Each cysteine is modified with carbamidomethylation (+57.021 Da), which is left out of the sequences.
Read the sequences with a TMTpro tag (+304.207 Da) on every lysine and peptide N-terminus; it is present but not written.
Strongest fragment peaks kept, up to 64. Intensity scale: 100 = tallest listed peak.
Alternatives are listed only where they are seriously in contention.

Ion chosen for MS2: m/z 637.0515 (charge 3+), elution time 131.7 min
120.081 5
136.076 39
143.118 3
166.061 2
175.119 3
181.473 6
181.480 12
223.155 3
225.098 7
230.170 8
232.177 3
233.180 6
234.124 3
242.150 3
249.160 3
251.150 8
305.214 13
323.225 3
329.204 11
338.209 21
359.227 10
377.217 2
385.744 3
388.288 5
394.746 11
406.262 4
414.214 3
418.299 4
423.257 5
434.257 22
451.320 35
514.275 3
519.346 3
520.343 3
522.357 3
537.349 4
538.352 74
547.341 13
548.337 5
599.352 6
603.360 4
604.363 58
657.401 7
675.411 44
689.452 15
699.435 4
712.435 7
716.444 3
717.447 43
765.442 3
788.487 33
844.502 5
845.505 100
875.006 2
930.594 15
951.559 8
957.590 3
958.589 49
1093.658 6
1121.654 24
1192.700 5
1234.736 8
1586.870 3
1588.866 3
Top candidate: ELGIAGLYLHSK (confidence 99%)
Mods: only the fixed ones
Elemental formula: C76[13C]14H147N17[15N]4O23
Theoretical neutral mass: 1908.1330 Da
Mass error: -0.2 ppm
Share of listed intensity explained: 82%
Neutral mass: 1908.133 Da
Stretches of unproven order: none
Labelled peaks: 136.076: Y immonium; 223.155: LH-CO internal; 225.098: HS internal; 242.150: GIA internal; 251.150: LH internal; 305.214: whole tag; 329.204: y3-H2O++; 338.209: y3++; 385.744: y4-H2O++; 406.262: a1; 414.214: YLH internal; 434.257: b1; 451.320: y1; 519.346: a2; 520.343: y2-H2O; 538.352: y2; 547.341: b2; 604.363: b3; 657.401: y3-H2O; 675.411: y3; 689.452: a4; 699.435: b4-H2O; 717.447: b4; 788.487: b5; 845.505: b6; 930.594: a7; 951.559: y5; 958.589: b7; 1093.658: a8; 1121.654: b8; 1192.700: y8; 1234.736: b9

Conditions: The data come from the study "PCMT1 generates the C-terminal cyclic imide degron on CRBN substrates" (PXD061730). The study's record names Homo sapiens and Mus musculus. Experimental condition: run type: fraction series; material: hippocampus; tmt channels: wild type and Crbn knockout mice (4 each); fraction: 7. The peptides result from digestion with trypsin. These are HCD spectra acquired on Orbitrap Eclipse.